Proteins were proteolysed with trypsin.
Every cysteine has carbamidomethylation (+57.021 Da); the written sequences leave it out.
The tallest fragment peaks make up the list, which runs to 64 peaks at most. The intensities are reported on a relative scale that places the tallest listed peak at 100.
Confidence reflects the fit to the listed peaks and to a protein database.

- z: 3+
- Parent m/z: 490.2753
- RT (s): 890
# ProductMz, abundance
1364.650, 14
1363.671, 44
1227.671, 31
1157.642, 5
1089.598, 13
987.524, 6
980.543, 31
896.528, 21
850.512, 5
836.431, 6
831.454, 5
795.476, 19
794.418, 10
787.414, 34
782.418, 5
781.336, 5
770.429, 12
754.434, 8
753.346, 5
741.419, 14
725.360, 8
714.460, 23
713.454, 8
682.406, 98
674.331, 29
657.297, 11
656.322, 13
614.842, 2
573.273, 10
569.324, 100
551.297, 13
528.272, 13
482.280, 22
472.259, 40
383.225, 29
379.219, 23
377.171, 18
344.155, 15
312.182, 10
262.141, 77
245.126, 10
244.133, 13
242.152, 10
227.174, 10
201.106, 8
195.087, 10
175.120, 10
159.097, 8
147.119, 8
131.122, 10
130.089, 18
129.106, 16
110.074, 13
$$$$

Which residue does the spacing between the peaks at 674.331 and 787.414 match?
Subtraction gives 113.083, which matches the residue mass of leucine or isoleucine (L/I) (113.084).

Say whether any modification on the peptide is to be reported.
Modifications to report: none.

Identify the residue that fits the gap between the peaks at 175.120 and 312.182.
Gap 137.062: histidine (H), residue mass 137.059.

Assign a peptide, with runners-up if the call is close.
IQHGHTIISVAHR
Match confidence: very strong

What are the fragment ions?
110.074 -> immonium H | 175.120 -> y1 | 195.087 -> int HG | 227.174 -> int II | 242.152 -> b2 | 312.182 -> y2 | 482.280 -> y4 | 551.297 -> y5-H2O | 569.324 -> y5 | 656.322 -> b6-H2O | 657.297 -> b6-NH3 | 674.331 -> b6 | 682.406 -> y6 | 787.414 -> b7 | 795.476 -> y7 | 896.528 -> y8 | 987.524 -> b9 | 1157.642 -> b11 | 1227.671 -> y11

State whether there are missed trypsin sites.
Missed cleavages: none.

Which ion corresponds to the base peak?
The signal at m/z 569.324 is annotated y5: the last 5 residues (SVAHR), charge 1+.

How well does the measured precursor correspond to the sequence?
The calculated value is m/z 490.2759, and the resulting error is -1.2 ppm.